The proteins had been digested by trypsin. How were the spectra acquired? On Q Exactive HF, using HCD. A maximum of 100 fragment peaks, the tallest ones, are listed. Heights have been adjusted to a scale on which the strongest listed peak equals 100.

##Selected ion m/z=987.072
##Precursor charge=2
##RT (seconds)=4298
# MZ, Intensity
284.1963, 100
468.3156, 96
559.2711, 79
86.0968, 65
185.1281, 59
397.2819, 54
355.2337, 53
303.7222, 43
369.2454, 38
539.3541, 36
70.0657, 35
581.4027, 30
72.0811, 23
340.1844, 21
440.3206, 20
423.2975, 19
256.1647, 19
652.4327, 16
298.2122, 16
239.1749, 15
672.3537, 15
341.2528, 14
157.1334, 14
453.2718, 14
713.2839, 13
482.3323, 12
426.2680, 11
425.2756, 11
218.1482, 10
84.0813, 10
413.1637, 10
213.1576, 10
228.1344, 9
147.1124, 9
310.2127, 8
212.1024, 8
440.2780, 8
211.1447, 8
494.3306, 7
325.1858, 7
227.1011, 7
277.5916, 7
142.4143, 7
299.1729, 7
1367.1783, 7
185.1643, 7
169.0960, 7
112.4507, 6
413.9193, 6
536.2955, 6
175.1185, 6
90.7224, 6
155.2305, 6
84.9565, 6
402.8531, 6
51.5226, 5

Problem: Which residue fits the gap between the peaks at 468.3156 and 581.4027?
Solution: The spacing of 113.0871 matches leucine or isoleucine (L/I), whose residue mass is 113.0841.

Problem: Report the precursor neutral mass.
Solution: That works out to 1972.129 Da: (m/z − 1.00728) × 2.

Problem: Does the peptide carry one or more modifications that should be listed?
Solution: No, none to report.

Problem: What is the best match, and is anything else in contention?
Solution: AIVLALANPVPEILPDEAK (confidence 99%)

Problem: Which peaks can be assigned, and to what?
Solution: immonium P (70.07), immonium V (72.08), immonium K-NH3 (84.08), immonium L/I (86.10), y1 (147.11), a2 (157.13), b2 (185.13), IV-CO internal (185.16), LP internal (211.14), NP internal (212.10), IV internal (213.16), y2 (218.15), PE internal (227.10), ALA internal (256.16), b3 (284.20), LAL internal (298.21), LAN internal (299.17), PEI internal (340.18), b4 (397.28), PDEA internal (413.16), a5 (440.32), PEIL internal (453.27), b5 (468.32), y5 (559.27), b6 (581.40), b7 (652.43), y6 (672.35)

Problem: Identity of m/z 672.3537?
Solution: What appears at m/z 672.3537 is y6, namely the last 6 residues (LPDEAK), charge 1+.

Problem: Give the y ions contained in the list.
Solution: y1, y2, y5 and y6.